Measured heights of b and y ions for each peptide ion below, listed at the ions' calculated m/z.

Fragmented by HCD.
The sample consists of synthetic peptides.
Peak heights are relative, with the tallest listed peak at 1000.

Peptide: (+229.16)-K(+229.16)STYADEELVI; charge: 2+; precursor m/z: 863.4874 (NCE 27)
231.1703 , 20 y_2+
505.3078 , 10 b_5++
562.8212 , 120 b_6++
627.3425 , 50 b_7++
691.8638 , 450 b_8++
748.4059 , 1000 b_9++
797.9401 , 770 b_10++
1382.7203 , 10 b_8+
1495.8044 , 10 b_9+

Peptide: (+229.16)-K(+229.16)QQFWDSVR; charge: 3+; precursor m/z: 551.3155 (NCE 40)
175.1190 , 850 y_1+
274.1874 , 70 y_2+
294.2177 , 140 b_1++
358.2470 , 190 b_2++
361.2194 , 1000 y_3+
422.2763 , 430 b_3++
476.2463 , 130 y_4+
495.8105 , 290 b_4++
587.4281 , 70 b_1+
588.8502 , 80 b_5++
646.3636 , 730 b_6++
662.3256 , 140 y_5+
689.8796 , 160 b_7++
715.4867 , 30 b_2+
739.4138 , 90 b_8++
809.3940 , 130 y_6+
843.5453 , 30 b_3+
937.4526 , 60 y_7+
990.6136 , 30 b_4+
1065.5112 , 100 y_8+
1291.7200 , 10 b_6+

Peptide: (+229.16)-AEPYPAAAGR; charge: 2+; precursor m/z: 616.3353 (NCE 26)
175.1190 , 140 y_1+
301.2073 , 180 b_1+
430.2499 , 1000 b_2+
542.3045 , 100 y_6+
690.3660 , 230 b_4+
802.4206 , 1000 y_8+
858.4559 , 100 b_6+
929.4930 , 130 b_7+
931.4632 , 200 y_9+
1000.5301 , 100 b_8+
1057.5516 , 160 b_9+

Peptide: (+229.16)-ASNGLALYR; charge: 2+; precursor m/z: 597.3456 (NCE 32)
175.1190 , 820 y_1+
301.2073 , 260 b_1+
338.1823 , 90 y_2+
388.2393 , 100 b_2+
451.2664 , 50 y_3+
502.2823 , 100 b_3+
522.3035 , 90 y_4+
559.3038 , 350 b_4+
635.3875 , 30 y_5+
672.3878 , 450 b_5+
692.4090 , 110 y_6+
743.4249 , 1000 b_6+
806.4519 , 100 y_7+
856.5090 , 620 b_7+
893.4839 , 310 y_8+
1019.5723 , 240 b_8+

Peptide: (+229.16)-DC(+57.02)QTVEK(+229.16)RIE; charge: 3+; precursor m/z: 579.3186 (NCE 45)
148.0604 , 170 y_1+
261.1445 , 110 y_2+
345.1971 , 1000 b_1+
387.7554 , 370 y_4++
417.2456 , 250 y_3+
501.8109 , 30 y_6++
505.2278 , 460 b_2+
552.3347 , 90 y_7++
633.2864 , 500 b_3+
660.3551 , 260 b_7++
696.3793 , 260 y_9++
734.3340 , 330 b_4+
774.5035 , 60 y_4+
833.4025 , 170 b_5+
903.5461 , 50 y_5+
962.4451 , 160 b_6+

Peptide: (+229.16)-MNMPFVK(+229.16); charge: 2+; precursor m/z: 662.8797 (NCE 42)
360.2363 , 20 y_4++
361.2107 , 440 b_1+
376.2757 , 710 y_1+
475.2536 , 1000 b_2+
475.3441 , 280 y_2+
606.2941 , 400 b_3+
622.4125 , 110 y_3+
703.3469 , 50 b_4+
719.4653 , 560 y_4+
949.4837 , 40 b_6+
964.5488 , 50 y_6+